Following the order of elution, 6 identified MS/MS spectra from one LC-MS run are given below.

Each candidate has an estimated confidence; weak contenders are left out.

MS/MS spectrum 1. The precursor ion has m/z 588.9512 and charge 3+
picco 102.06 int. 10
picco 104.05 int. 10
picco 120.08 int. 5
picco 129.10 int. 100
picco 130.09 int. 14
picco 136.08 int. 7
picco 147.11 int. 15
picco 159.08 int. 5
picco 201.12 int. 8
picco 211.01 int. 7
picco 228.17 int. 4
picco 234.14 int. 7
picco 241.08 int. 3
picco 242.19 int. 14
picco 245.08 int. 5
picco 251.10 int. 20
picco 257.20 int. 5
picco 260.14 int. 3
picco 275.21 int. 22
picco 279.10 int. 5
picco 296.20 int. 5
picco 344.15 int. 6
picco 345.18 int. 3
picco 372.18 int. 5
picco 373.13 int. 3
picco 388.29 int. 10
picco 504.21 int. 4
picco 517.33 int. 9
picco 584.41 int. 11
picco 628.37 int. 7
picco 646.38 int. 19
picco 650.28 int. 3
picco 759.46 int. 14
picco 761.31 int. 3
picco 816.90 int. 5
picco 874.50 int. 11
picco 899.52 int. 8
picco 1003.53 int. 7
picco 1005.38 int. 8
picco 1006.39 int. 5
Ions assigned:
mz,ion
102.06,Imm-E
104.05,Imm-M
129.10,y1-18
130.09,y1-17
147.11,y1
257.20,y2-18
260.14,b2
275.21,y2
372.18,int. IEE
373.13,int. DEQ
388.29,y3
504.21,b4
517.33,y4
628.37,y5-18
646.38,y5
759.46,y6
761.31,b6
816.90,y13^2
874.50,y7
1003.53,y8
1005.38,b8
Sequences that fit:
1) MKEDEQEDIEELKK isolated at M+1, confident, 99%

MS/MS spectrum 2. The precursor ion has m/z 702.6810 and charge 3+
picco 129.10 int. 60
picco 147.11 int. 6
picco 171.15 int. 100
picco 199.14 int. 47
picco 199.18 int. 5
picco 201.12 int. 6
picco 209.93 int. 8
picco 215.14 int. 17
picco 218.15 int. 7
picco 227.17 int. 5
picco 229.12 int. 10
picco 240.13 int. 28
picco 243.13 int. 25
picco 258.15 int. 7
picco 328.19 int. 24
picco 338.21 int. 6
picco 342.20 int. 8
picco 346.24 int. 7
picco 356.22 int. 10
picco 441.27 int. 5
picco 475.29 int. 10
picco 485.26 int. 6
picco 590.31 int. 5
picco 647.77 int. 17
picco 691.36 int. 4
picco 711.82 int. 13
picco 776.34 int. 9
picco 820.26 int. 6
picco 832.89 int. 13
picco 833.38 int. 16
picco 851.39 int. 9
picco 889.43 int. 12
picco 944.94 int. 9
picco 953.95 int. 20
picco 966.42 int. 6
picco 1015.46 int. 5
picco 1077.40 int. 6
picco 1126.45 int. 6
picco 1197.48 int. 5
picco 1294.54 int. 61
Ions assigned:
mz,ion
129.10,y1-18
147.11,y1
171.15,a2
199.14,b2
199.18,int. LL-28
201.12,y2-17
215.14,int. EL-28
218.15,y2
227.17,int. LL
229.12,int. VE
240.13,int. EK-18
243.13,int. EL
258.15,int. EK
328.19,b3
338.21,int. ELL-18
342.20,int. VEL
346.24,y3
356.22,int. ELL
441.27,b4
475.29,y4
485.26,int. ELLE
590.31,y5
647.77,y11^2
691.36,y6
711.82,y12^2
776.34,y13^2
832.89,y14^2
833.38,y7-18
851.39,y7
889.43,y15^2
944.94,y16-18^2
953.95,y16^2
966.42,y8
1126.45,y9
1197.48,y10
1294.54,y11
Sequences that fit:
1) VVELLEKPAC[Carbamidomethyl]DC[Carbamidomethyl]TDEKAK isolated at M+1, confident, 99%

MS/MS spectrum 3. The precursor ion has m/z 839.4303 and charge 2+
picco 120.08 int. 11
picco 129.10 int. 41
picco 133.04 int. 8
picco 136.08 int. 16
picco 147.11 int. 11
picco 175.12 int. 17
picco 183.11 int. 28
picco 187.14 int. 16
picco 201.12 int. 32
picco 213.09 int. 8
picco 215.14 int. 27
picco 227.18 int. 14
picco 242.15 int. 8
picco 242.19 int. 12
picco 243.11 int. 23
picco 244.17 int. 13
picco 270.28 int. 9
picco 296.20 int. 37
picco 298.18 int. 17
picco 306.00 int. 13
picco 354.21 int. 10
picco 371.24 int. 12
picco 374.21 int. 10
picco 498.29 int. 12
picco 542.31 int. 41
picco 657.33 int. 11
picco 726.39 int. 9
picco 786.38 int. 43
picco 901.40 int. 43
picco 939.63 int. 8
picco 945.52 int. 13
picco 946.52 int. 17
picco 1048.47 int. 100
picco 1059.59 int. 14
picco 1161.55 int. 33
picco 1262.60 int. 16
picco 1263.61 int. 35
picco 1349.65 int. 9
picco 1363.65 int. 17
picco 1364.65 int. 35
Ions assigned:
mz,ion
120.08,Imm-F
175.12,y1
183.11,b2-18
187.14,int. TL-28
201.12,b2
215.14,int. TL
296.20,b3-18
354.21,y3-17
371.24,y3
498.29,b5-18
542.31,y5
657.33,y6
786.38,y7
901.40,y8
1048.47,y9
1161.55,y10
1262.60,y11
1363.65,y12
1364.65,y12 13C
Sequences that fit:
1) VTLTTIFDEDGNPVR isolated at M+1, confident, 99%

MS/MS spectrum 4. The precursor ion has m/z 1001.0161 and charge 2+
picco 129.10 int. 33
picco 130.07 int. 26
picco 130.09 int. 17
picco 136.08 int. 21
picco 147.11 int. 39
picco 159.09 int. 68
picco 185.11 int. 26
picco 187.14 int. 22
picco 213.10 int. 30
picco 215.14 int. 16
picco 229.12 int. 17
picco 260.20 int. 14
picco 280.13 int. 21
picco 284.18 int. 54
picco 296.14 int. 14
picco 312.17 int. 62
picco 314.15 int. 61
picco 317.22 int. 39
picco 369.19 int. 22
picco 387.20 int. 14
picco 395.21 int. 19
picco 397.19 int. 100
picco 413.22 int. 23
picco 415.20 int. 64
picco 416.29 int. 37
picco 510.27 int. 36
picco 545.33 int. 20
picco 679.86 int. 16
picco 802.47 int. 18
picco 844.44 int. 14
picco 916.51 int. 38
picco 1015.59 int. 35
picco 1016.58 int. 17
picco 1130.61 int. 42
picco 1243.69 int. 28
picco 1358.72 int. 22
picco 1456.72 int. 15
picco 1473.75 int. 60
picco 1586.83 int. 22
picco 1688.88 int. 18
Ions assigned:
mz,ion
129.10,y1-18
130.09,y1-17
147.11,y1
159.09,Imm-W
187.14,int. TI-28
215.14,int. TI
229.12,int. ID
260.20,y2
296.14,b2-18
314.15,b2
317.22,y3
387.20,a3
397.19,b3-18
415.20,b3
416.29,y4
510.27,b4-18
545.33,y5
679.86,y12^2
802.47,y7
844.44,y15^2
916.51,y8
1015.59,y9
1130.61,y10
1243.69,y11
1358.72,y12
1473.75,y13
1586.83,y14
Sequences that fit:
1) [Formyl]-VWTIDDLDVNKEEVGLK, fairly confident, 90%

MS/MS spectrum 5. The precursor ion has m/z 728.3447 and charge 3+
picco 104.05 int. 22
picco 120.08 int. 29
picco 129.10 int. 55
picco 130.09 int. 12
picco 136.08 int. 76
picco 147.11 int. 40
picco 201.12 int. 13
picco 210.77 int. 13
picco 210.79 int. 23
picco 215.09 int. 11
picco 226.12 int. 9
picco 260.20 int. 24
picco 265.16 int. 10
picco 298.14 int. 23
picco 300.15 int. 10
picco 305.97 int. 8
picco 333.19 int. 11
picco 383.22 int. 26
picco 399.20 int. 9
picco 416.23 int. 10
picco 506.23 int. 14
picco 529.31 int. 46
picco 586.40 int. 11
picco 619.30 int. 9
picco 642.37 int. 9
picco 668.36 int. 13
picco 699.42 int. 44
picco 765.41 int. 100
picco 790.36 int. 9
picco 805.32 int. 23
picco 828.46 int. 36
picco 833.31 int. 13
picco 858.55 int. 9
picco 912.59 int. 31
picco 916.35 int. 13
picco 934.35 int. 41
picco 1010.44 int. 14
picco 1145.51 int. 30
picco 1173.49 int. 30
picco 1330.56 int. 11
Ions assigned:
mz,ion
104.05,Imm-M
120.08,Imm-F
129.10,y1-18
130.09,y1-17
136.08,Imm-Y
147.11,y1
260.20,y2
383.22,y7^2
506.23,b4
668.36,y6
765.41,y7
790.36,b6
1010.44,b8
1145.51,a9
1173.49,b9
Sequences that fit:
1) NYIDHFYGYMLPSTGYIK isolated at M+1, fairly confident, 90%

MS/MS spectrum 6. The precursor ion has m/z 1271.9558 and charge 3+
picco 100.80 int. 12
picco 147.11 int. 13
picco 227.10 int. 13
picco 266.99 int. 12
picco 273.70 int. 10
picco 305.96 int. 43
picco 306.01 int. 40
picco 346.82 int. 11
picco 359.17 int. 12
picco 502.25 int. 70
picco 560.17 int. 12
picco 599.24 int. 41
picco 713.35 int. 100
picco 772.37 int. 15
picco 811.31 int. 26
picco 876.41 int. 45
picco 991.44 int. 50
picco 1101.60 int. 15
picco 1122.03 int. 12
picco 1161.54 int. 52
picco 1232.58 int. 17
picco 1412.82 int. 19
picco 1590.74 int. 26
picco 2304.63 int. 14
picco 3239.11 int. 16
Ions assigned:
mz,ion
147.11,y1
227.10,int. PE
359.17,int. PNF
502.25,y4
713.35,y6
876.41,y7
991.44,y8
1101.60,b10
1161.54,y10
1232.58,y11
1412.82,b13
1590.74,y14
Sequences that fit:
1) ALKEVGFENIIVVPEEENPDPNFAGLDYPNPEEK isolated at M+1, fairly confident, 85%
2) ALKEVGFENIIVVPEEEN[Deamidated]PDPNFAGLDYPNPEEK, doubtful, 5%

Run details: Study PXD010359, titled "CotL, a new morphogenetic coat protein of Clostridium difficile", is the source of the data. Species of origin: Clostridioides difficile 630. Experimental condition: strain: 630; material: spores; extract: total spore proteins, urea 8 M. The enzyme used for digestion was trypsin. Instrument: Q Exactive HF; fragmentation: HCD.